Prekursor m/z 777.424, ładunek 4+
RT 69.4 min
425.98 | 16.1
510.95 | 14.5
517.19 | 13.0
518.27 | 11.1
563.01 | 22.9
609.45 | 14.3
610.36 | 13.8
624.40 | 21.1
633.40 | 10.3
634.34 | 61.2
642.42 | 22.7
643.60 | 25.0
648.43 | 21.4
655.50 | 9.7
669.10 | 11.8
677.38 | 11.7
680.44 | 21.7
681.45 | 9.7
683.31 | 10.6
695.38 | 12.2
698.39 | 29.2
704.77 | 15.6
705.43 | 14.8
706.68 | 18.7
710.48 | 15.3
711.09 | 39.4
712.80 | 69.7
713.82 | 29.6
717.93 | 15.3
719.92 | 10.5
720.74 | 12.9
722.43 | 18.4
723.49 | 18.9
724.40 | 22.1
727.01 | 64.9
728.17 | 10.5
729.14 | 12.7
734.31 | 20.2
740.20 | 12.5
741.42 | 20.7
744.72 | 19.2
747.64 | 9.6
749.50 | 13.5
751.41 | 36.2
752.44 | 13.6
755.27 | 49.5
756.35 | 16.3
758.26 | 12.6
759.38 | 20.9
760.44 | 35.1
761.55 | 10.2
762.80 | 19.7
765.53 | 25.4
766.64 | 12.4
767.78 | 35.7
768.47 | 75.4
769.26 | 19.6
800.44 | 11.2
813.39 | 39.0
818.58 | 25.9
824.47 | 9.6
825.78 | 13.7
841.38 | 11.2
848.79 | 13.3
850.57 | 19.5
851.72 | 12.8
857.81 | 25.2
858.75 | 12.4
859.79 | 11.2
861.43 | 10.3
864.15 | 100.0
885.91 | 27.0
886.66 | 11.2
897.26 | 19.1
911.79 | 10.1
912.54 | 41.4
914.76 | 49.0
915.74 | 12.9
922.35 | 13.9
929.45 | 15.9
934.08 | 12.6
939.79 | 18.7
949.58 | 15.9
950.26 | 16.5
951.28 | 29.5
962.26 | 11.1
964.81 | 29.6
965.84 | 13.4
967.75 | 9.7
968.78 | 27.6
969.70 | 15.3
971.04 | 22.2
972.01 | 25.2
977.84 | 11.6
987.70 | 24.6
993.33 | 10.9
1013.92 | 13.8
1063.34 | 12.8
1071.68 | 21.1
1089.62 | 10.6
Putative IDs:
- MASQVHGIDIILGGHTHEIMGPKPVLINK picked at isotope +1 [0.45]
- MASQ(deam)VHGIDIILGGHTHEIMGPKPVLINK [0.35]
Either deamidation, or the instrument picked a heavier isotope.
Observed mass: 3105.667 Da (M+1 peak)
Fragment matches (top candidate): {"b5": 517.19, "y6 or a7": 683.31, "b7": 711.09, "b15++": 765.53, "b8": 824.47, "y24+++": 864.15, "y17++": 914.76, "y18++": 971.04}

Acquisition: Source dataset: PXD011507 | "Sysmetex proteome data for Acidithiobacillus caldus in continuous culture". The material is from Acidithiobacillus caldus. The sample: strain: DSM 8584; genome: GCF_000175575.2; setting: axenic continuous culture, 38 °C; medium: Mackintosh basal salt medium with 5 mM potassium tetrathionate, pH 2.0. Digestion was done with trypsin. Instrument = LTQ Orbitrap Elite; fragmentation = CID. Fragment tolerance: 0.5 m/z.